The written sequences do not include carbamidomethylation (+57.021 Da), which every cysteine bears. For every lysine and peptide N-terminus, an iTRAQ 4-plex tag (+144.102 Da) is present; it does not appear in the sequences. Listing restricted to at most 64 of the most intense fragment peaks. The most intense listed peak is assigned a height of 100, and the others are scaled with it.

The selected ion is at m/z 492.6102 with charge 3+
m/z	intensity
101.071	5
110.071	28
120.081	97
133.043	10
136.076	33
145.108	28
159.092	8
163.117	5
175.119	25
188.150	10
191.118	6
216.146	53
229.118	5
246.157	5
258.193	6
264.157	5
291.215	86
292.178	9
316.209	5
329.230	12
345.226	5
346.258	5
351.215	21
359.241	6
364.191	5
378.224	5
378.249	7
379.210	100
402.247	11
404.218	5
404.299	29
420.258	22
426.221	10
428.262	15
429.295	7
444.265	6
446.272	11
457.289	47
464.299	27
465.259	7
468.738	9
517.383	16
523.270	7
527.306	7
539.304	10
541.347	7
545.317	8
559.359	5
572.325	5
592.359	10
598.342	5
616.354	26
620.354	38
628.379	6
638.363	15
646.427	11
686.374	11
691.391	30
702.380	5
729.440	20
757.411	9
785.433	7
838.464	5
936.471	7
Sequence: ALQYAFFAEK (prob. 99%)
Chemical formula: C66[13C]6H106N14[15N]2O17
Monoisotopic mass: 1474.8064 Da
Backbone bonds with an ion: 8 of 9
From protein: Peroxisomal bifunctional enzyme (Ehhadh, Q9DBM2)
Residues: 265-274
Taxon: Mus musculus
Observed mass: 1474.809 Da
Order not fixed by the main ion series: F7-A8
Fragment assignments: F immonium (120.081); y1 (291.215); b1 (216.146); b3 (457.289); b4 (620.354); Y immonium (136.076); b5 (691.391); cleaved tag (145.108); y2 (420.258); y4 (638.363); b2 (329.230); y2-H2O (402.247); a1 (188.150); a4 (592.359); y5 (785.433); a3 (429.295); b6 (838.464); Q immonium (101.071)

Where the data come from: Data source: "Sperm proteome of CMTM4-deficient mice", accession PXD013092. Species of origin: Mus musculus. Recorded for this sample: material: sperm; itraq mix: Cmtm4 knockout and wild type. Peptides were generated by digestion with trypsin. The instrument used was Q Exactive.